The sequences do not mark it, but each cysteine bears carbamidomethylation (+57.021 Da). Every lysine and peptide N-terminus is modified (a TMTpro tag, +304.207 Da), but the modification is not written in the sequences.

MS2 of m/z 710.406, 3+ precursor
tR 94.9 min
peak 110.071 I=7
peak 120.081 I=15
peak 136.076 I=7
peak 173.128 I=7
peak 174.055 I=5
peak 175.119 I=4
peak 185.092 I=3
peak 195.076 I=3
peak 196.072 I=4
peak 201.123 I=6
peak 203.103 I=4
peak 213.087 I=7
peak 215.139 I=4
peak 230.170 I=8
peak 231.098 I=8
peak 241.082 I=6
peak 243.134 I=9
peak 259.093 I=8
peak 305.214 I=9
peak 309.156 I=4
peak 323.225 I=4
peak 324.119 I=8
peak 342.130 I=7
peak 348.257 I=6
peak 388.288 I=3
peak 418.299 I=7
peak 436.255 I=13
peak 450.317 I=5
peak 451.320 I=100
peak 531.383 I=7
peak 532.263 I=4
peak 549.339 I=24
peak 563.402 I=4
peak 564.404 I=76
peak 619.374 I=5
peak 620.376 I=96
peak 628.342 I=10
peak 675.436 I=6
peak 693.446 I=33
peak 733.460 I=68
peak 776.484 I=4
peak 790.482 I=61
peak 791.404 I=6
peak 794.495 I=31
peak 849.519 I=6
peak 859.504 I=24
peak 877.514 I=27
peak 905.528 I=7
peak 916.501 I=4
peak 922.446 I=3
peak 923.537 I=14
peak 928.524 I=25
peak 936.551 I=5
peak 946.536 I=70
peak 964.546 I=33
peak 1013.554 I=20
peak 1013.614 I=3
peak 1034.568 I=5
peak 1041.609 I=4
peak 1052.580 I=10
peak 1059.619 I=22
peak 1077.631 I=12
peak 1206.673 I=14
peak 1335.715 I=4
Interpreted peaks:
| m/z | ion |
|---|---|
| 451.320 | y1 |
| 564.404 | y2 |
| 693.446 | y3 |
| 794.495 | y4 |
| 923.537 | y5 |
| 1052.580 | y6 |
| 436.255 | b1 |
| 549.339 | b2 |
| 620.376 | b3 |
| 733.460 | b4 |
| 790.482 | b5 |
| 877.514 | b6 |
| 964.546 | b7 |
| 1077.631 | b8 |
| 1206.673 | b9 |
| 1335.715 | b10 |
| 675.436 | y3-H2O |
| 776.484 | y4-H2O |
| 905.528 | y5-H2O |
| 1034.568 | y6-H2O |
| 859.504 | b6-H2O |
| 946.536 | b7-H2O |
| 1059.619 | b8-H2O |
| 849.519 | a6 |
| 936.551 | a7 |
| 173.128 | int. SL-CO |
| 201.123 | int. SL |
| 203.103 | int. ET-CO |
| 213.087 | int. ET-H2O |
| 215.139 | int. LE-CO |
| 231.098 | int. ET |
| 241.082 | int. EE-H2O |
| 243.134 | int. LE |
| 259.093 | int. EE |
| 305.214 | cleaved tag |
Candidate sequences:
1. MIALGSSLEETEIK: high, 99%
Modified residues: only the fixed ones
Molecular formula: C81[13C]14H163N17[15N]4O30S
Calculated mass: 2128.1947 Da
Backbone bonds with an ion: 13 of 13
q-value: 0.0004
From protein: Myosin phosphatase Rho interacting protein (Mprip, A0A0G2JUR5)
Position in protein: 1199-1212
Taxon: Rattus norvegicus

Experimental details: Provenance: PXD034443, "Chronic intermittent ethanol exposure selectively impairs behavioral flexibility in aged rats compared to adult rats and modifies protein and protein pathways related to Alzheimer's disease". The sample was sourced from Rattus norvegicus. Sample details: material: hippocampus; time: young adult (8 weeks old at start); tmt mix: ethanol gavage and water gavage rats; fraction: 4. Enzyme: trypsin. Recorded on Q Exactive HF.